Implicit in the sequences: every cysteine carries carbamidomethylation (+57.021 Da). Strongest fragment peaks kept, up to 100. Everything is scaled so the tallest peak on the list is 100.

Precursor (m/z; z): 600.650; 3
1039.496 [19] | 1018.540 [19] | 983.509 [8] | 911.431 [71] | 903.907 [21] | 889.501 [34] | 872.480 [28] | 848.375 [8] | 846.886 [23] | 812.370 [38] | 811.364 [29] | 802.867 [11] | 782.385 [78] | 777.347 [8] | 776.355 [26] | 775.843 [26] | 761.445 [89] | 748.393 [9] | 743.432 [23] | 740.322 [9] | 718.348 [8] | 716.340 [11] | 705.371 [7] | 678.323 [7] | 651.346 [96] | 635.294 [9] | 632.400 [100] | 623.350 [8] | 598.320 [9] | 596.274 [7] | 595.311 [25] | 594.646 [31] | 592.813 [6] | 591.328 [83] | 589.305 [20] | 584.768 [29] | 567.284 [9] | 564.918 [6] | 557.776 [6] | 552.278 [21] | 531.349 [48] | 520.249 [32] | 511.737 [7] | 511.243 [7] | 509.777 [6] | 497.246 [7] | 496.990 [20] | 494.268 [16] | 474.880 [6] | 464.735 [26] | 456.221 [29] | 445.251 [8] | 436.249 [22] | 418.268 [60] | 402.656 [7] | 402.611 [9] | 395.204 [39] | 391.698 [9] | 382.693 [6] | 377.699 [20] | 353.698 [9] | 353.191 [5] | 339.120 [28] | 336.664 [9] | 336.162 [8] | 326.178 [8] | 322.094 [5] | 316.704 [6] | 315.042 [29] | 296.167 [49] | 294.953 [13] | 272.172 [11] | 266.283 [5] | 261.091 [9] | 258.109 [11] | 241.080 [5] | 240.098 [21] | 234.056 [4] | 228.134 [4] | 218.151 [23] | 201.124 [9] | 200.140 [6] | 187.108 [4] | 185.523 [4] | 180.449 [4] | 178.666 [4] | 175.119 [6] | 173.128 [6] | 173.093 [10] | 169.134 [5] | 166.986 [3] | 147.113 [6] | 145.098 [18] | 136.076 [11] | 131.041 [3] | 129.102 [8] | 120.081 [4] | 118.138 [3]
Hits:
* TAIHEVMEQQ(+0.98)TISIAK 90%
Share of listed intensity explained: 56%; Bonds covered: 11 of 15; Observed mass: 1798.928 Da; Residues whose order the peaks leave open: T1-A2, I3-E5, S13-I14
Annotated peaks:
* 129.10 = y1-H2O
* 145.10 = a2
* 147.11 = y1
* 173.09 = b2
* 200.14 = y2-H2O
* 201.12 = y2-NH3
* 218.15 = y2
* 240.10 = internal-EQ-H2O
* 258.11 = internal-EQ
* 261.09 = internal-ME
* 316.70 = y6++
* 326.18 = b6++
* 382.69 = b7-H2O++
* 391.70 = b7++
* 418.27 = y4
* 436.25 = y8-H2O++
* 445.25 = y8++
* 456.22 = b8++
* 509.78 = y9++
* 511.24 = b9-H2O++
* 511.74 = b9-NH3++
* 520.25 = b9++
* 531.35 = y5
* 552.28 = b5
* 584.77 = b10++
* 594.65 = p-H2O+++
* 623.35 = a6
* 632.40 = y6
* 635.29 = b11++
* 651.35 = b6
* 743.43 = y7-H2O
* 761.45 = y7
* 782.39 = b7
* 872.48 = y8-NH3
* 889.50 = y8
* 911.43 = b8
* 1018.54 = y9
* 1039.50 = b9

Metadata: The material is from Homo sapiens. The peptides result from digestion with trypsin. The technique used to fragment the peptides was HCD.